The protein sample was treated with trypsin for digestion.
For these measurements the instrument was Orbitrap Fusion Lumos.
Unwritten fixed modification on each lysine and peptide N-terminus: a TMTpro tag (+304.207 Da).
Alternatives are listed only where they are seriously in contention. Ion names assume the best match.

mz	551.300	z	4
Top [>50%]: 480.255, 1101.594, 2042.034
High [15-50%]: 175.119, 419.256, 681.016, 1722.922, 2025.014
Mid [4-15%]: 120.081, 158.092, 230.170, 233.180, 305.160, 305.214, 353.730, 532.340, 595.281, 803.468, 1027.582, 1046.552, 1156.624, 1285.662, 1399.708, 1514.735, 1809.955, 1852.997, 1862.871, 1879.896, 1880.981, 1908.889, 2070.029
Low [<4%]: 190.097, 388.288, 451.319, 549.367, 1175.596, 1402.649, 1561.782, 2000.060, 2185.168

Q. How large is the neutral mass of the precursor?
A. 2201.171 Da, the result of (m/z minus 1.00728) times 4.

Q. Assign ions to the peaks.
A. 1101.594 [precursor++], 480.255 [y4], 175.119 [y1], 419.256 [b1], 1722.922 [b9], 120.081 [immonium F], 305.160 [y2-NH3], 1399.708 [y9], 803.468 [b4], 1880.981 [b11], 1156.624 [y7], 1514.735 [y10], 305.214 [whole tag], 532.340 [b2], 158.092 [y1-NH3], 595.281 [y5], 1046.552 [b6], 1809.955 [b10], 1852.997 [a11], 1027.582 [y6], 1285.662 [y8], 1175.596 [b7]

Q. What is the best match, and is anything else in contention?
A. {"NIRDNEEKDSAFR": 0.99}